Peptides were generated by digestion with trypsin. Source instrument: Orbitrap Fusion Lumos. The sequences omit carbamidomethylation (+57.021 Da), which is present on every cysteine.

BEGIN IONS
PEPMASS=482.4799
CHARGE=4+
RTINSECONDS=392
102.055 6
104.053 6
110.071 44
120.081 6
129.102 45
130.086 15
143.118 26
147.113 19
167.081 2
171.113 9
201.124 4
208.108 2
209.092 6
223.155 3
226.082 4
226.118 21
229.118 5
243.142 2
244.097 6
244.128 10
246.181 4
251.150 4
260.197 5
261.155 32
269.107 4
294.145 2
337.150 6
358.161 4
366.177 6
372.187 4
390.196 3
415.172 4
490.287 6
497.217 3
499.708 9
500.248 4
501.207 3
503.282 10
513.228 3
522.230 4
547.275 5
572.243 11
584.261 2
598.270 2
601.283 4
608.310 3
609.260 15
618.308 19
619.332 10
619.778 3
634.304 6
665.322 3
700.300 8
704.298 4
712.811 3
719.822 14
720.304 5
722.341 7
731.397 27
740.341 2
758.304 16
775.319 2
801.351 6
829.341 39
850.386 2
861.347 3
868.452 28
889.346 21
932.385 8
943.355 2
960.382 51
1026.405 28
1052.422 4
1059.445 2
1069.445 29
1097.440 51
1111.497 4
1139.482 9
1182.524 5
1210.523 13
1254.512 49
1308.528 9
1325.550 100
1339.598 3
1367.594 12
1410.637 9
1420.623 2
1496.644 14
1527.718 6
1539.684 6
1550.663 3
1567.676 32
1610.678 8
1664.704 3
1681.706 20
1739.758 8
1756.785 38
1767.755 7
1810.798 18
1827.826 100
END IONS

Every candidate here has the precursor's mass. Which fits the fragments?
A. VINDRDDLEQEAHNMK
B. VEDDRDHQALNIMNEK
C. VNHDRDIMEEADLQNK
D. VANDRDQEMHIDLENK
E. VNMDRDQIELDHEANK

VANDRDQEMHIDLENK, listed as D.

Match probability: 0.99
Peak annotations: 147.11 y1; 261.16 y2; 390.20 y3; 503.28 y4; 618.31 y5; 731.40 y6; 868.45 y7; 500.25 y8^2+; 1527.72 y12; 1756.79 y14; 1827.83 y15; 171.11 b2; 1059.45 b9; 712.81 b12^2+; 129.10 y1-H2O; 130.09 y1-NH3; 244.13 y2-NH3; 372.19 y3-H2O; 243.14 y4-H2O^2+; 601.28 y5-NH3; 1111.50 y9-NH3; 1739.76 y14-NH3; 1810.80 y15-NH3; 704.30 b12-NH3^2+; 143.12 a2; 358.16 internal-DLE; 366.18 internal-HID; 497.22 internal-MHID; 501.21 internal-NDRD; 102.06 immonium E; 104.05 immonium M; 110.07 immonium H